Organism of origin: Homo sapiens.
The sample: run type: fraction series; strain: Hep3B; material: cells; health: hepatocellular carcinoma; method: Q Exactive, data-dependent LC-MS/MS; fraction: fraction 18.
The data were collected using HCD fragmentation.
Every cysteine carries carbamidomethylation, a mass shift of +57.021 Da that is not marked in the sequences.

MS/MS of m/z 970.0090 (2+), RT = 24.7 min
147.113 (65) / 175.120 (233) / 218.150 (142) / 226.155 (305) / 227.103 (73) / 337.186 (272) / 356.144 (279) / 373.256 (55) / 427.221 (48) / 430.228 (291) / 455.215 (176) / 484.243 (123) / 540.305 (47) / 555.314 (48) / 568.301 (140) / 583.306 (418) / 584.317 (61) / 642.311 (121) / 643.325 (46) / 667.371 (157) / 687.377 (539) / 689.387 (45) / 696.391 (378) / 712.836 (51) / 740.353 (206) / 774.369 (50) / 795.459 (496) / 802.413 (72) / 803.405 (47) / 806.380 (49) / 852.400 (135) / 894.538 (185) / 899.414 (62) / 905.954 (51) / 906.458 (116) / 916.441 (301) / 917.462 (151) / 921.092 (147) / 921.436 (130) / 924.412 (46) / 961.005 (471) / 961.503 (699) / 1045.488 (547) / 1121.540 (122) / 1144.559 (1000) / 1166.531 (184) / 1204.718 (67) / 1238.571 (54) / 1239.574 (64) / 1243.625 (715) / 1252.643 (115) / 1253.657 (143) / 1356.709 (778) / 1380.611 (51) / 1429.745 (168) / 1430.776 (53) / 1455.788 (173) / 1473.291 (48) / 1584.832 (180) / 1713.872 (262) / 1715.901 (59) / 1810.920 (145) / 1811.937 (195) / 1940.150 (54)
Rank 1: KPEEVLVVENDQGEVVR
Confidence: near certain, 99%
Other candidates: none
Modifications: none
Elemental formula: C83H139N23O30
Matched intensity: 76%
Bond coverage: 13 of 16
Protein match: Exportin-1 (XPO1, O14980)
Residues: 426-442
Taxon: Homo sapiens
Annotated peaks: 175.12 -> y1, 373.26 -> y3, 687.38 -> y6, 802.41 -> y7, 916.44 -> y8, 1045.49 -> y9, 1144.56 -> y10, 1243.63 -> y11, 1356.71 -> y12, 1455.79 -> y13, 1584.83 -> y14, 1713.87 -> y15, 1810.92 -> y16, 905.95 -> y16^2, 226.16 -> b2, 484.24 -> b4, 583.31 -> b5, 696.39 -> b6, 795.46 -> b7, 894.54 -> b8, 1252.64 -> b11, 899.41 -> y8-NH3, 337.19 -> b3-H2O, 555.31 -> a5, 961.01 -> prec-H2O^2, 961.50 -> prec-NH3^2, 227.10 -> int. PE, 356.14 -> int. PEE, 455.22 -> int. PEEV, 568.30 -> int. PEEVL, 1253.66 -> b11 iso1, 1811.94 -> y16 iso1